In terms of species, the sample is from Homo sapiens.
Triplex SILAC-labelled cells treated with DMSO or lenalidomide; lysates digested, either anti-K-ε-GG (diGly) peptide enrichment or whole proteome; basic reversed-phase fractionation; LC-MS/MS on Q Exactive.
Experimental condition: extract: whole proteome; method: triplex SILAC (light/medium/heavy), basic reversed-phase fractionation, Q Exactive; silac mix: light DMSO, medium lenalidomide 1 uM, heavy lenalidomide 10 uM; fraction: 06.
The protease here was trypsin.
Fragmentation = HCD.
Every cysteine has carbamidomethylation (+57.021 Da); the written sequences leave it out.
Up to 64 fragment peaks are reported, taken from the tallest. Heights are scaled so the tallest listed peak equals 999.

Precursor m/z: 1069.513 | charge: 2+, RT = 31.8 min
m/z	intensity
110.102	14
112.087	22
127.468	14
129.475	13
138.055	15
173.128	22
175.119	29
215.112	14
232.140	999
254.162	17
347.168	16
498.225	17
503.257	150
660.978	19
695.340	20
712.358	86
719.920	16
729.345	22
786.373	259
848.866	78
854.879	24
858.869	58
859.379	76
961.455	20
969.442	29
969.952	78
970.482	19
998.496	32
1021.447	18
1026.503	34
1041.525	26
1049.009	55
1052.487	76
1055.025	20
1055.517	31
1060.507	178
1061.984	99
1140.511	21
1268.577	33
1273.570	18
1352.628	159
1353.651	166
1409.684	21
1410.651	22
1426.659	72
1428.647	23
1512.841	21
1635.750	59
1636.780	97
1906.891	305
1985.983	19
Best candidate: SLPREESAGAAPGEGPEGVDGR
Confidence: 90%
Calculated mass: 2137.0036 Da; Intensity explained: 70%; Backbone bonds with an ion: 10 of 21; Protein match: 1-phosphatidylinositol 4,5-bisphosphate phosphodiesterase beta-2 (PLCB2, Q00722); Observed mass: 2137.011 Da; Stretches of unproven order: S1-L2, P3-E6, S7-A8, G9-A10, A11-E14, P16-E17, G18-V19
Fragment ions:
mz,ion
112.09,immonium R-NH3
173.13,a2
175.12,y1
215.11,y2-NH3
232.14,y2
254.16,internal-PR
347.17,y3
503.26,y5
695.34,b6-NH3
712.36,b6
729.35,y7
786.37,y8
969.44,y20(2+)
998.50,b10
1052.49,b11-NH3
1060.51,prec-H2O(2+)
1140.51,y12
1268.58,y14
1352.63,b14
1409.68,b15
1426.66,y16
1635.75,b17
1906.89,b20